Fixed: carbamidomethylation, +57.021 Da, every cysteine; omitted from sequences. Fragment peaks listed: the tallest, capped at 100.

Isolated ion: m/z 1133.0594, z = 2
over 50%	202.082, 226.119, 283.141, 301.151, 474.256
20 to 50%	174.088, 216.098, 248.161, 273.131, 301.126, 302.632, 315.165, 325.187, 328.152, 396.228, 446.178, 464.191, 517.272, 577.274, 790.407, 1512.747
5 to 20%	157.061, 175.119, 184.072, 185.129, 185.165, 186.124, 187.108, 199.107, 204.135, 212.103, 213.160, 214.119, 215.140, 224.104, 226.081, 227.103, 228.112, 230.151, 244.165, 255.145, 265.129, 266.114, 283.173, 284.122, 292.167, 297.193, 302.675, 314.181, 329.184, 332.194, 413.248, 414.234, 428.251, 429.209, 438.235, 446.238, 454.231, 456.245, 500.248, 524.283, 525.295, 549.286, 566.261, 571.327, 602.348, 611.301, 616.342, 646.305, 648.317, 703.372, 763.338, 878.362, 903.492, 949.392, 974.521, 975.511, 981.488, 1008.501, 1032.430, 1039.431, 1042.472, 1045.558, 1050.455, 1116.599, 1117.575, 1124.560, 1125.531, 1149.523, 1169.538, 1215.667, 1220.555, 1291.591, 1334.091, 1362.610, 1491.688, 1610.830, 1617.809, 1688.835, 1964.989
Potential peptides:
#1 HYYLADDATVAAAISSVANQGK: 99%
Monoisotopic mass: 2264.1073 Da; Precursor error: -1.4 ppm; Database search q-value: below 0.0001; Species: Echinococcus multilocularis
Peak identities: y(2) = 204.135, y(3) = 332.194, y(4) = 446.238, y(5) = 517.272, y(6) = 616.342, y(7) = 703.372, y(8) = 790.407, y(9) = 903.492, y(10) = 974.521, y(11) = 1045.558, y(12) = 1116.599, y(13) = 1215.667, y(17) = 1617.809, y(18) = 1688.835, y(20) = 1964.989, b(2) = 301.126, b(3) = 464.191, b(4) = 577.274, b(5) = 648.317, b(6) = 763.338, b(7) = 878.362, b(8) = 949.392, b(9) = 1050.455, b(10) = 1149.523, b(11) = 1220.555, b(12) = 1291.591, b(12)++ = 646.305, b(13) = 1362.610, y(2)-H2O = 186.124, y(2)-NH3 = 187.108, y(3)-H2O = 314.181, y(3)-NH3 = 315.165, y(4)-NH3 = 429.209, y(5)-NH3 = 500.248, b(3)-H2O = 446.178, b(9)-H2O = 1032.430, a(2) = 273.131, p-NH3++ = 1124.560, int AAA = 214.119

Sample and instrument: The sample was sourced from Echinococcus multilocularis. Experimental condition: material: metacestode vesicle tissue; method: nanoLC C18, Q Exactive, data-dependent label-free. The sample was digested using trypsin. Fragmentation type: HCD.